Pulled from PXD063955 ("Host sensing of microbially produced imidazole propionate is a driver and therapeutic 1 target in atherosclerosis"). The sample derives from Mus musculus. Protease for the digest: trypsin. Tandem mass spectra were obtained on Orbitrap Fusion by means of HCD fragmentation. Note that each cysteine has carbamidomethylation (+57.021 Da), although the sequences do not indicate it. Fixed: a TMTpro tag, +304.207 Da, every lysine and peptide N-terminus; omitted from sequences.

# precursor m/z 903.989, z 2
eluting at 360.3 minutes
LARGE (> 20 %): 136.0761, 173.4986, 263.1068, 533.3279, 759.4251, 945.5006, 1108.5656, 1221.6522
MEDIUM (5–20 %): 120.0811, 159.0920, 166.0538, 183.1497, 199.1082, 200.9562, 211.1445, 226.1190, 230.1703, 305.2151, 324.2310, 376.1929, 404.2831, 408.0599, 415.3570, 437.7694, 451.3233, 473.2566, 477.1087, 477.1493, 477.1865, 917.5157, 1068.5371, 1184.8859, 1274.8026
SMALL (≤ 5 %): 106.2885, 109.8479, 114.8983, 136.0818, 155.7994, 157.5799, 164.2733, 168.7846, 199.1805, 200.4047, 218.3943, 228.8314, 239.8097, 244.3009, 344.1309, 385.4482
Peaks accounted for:
mz,ion
263.11,y2+
1108.57,b6+
945.50,b5+
759.43,b4+
533.33,b2+
1221.65,b7+
136.08,imm Y
211.14,internal IP
166.05,y1+
159.09,imm W
183.15,internal IP-CO
199.11,y2-CH4SO+
376.19,y3+
404.28,b1+
305.22,cleaved tag
324.23,internal IPI
Ranking:
1. VEPEWYIPIIPM(ox) (prob. 98%)
Chemical formula: C81[13C]7H132N14[15N]2O22S
Monoisotopic mass: 1805.9598 Da
Matched intensity: 62%
Bond coverage: 9 of 11
Measured neutral mass: 1805.963 Da
Specificity: one end was not made by the enzyme
Stretches of unproven order: P3-E4, P8-I9